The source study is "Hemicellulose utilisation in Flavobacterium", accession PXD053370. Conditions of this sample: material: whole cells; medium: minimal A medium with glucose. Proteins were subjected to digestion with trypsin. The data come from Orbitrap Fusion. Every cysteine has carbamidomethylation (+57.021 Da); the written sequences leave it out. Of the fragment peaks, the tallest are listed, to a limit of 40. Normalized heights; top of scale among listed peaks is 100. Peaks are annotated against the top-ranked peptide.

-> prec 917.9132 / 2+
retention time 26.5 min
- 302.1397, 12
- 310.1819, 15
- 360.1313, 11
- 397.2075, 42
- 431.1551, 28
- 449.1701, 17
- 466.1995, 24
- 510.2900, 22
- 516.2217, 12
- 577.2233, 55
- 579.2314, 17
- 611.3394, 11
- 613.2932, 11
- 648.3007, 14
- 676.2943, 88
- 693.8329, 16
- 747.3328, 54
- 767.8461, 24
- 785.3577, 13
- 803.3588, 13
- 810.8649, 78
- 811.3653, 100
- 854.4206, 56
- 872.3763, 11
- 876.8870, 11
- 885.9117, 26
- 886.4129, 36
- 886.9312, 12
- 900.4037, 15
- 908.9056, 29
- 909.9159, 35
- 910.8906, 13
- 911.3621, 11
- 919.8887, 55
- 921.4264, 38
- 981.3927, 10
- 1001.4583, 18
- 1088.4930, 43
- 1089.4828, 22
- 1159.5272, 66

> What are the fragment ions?
mz,ion
397.2075,y3
431.1551,b4-18
449.1701,b4
510.2900,y4
577.2233,b5
611.3394,y5
648.3007,a6
676.2943,b6
693.8329,y13^2+
747.3328,b7
810.8649,y15^2+
811.3653,y15^2+ iso1
854.4206,y8
885.9117,parent-64^2+
886.4129,parent-64^2+ iso1
908.9056,parent-18^2+
981.3927,b9
1001.4583,y9
1088.4930,y10
1159.5272,y11

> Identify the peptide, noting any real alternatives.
{"DVSM[Oxidation]QVASM[Oxidation]GADTLSYK": "99%"}

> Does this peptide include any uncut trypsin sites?
The peptide contains none.

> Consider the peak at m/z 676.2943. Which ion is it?
The ion b6 gives the peak at m/z 676.2943; it corresponds to the first 6 residues (DVSMQV), charge 1+.